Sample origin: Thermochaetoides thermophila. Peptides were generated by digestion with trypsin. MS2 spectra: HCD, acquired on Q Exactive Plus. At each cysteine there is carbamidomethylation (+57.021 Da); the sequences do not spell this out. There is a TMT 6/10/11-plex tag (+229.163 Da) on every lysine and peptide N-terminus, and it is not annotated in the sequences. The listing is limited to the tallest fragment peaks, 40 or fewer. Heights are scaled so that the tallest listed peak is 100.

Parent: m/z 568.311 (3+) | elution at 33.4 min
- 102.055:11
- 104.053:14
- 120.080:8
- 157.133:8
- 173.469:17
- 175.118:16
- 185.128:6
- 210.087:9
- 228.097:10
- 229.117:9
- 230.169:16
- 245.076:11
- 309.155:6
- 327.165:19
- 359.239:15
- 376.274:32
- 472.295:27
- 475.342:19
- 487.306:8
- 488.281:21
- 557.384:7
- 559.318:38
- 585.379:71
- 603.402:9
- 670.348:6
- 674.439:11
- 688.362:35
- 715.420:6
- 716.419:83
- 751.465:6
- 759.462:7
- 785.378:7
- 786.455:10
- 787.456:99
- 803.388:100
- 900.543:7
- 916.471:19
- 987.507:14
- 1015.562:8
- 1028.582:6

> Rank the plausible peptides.
IELMAIDEAEALR, 0.99

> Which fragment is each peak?
imm(E): 102.055
imm(M): 104.053
internal-AI-CO: 157.133
y1: 175.118
internal-AI: 185.128
internal-ID: 229.117
intact tag: 230.169
internal-DE: 245.076
y3: 359.239
b2: 472.295
y4: 488.281
a3: 557.384
y5: 559.318
b3: 585.379
y6-H2O: 670.348
y6: 688.362
b4: 716.419
a5: 759.462
y7-H2O: 785.378
b5: 787.456
y7: 803.388
b6: 900.543
y8: 916.471
y9: 987.507
b7: 1015.562

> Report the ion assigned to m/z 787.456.
m/z 787.456: b5, the first 5 residues (IELMA), charge 1+.

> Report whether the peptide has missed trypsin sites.
Missed cleavages: none.

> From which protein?
Non-structural maintenance of chromosomes element 1 homolog (CTHT_0038170, G0S8A9, Chaetomium thermophilum), residues 133 to 145.